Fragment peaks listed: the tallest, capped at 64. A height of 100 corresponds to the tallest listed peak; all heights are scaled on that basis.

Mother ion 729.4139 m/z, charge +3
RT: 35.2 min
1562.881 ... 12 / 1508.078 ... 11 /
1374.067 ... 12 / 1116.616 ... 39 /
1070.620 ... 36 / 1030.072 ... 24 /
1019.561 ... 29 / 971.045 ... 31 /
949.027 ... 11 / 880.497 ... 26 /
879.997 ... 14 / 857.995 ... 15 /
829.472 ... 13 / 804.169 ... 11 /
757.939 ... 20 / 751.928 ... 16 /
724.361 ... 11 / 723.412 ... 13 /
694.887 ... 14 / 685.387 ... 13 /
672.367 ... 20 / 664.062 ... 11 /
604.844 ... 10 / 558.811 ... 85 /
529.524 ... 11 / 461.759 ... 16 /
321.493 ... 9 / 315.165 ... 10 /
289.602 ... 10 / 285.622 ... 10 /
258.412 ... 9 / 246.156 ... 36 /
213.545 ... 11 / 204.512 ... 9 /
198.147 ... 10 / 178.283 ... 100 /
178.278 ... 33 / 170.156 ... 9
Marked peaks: y2 +AR 246.156 | y6 672.367 | y8++ +HI 461.759 | y9 +P 1019.561 | y10 +P 1116.616 | y10++ 558.811 | y13++ +GSK 694.887 | y16++ +GVI 829.472 | y17++ +T 879.997 | b3 +KGE 315.165 | b7 685.387 | b11 1070.620 | b15++ 757.939 | b17++ +LS 857.995 | b19++ +PE 971.045 | parent-H2O+++ 723.412 | y17++ iso1 880.497
Proposed peptide: KGEITGVIGSKPPHILSPEAR
ID confidence: high, 99%
Other candidates: none found
PTMs: none
Formula: C97H164N28O29
Error: -0.9 ppm
Share of listed intensity explained: 55%
Bonds covered: 11 of 20

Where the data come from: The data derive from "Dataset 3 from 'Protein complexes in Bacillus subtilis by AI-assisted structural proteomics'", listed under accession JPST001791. The sample was taken from Bacillus subtilis subsp. subtilis str. 168. The sample: strain: 168; material: cells, soluble proteome; treatment: in-cell crosslinking with DSSO; extract: crosslinked peptides enriched by cation exchange and size exclusion chromatography. Cleaved with trypsin. Instrument used: Orbitrap Fusion Lumos.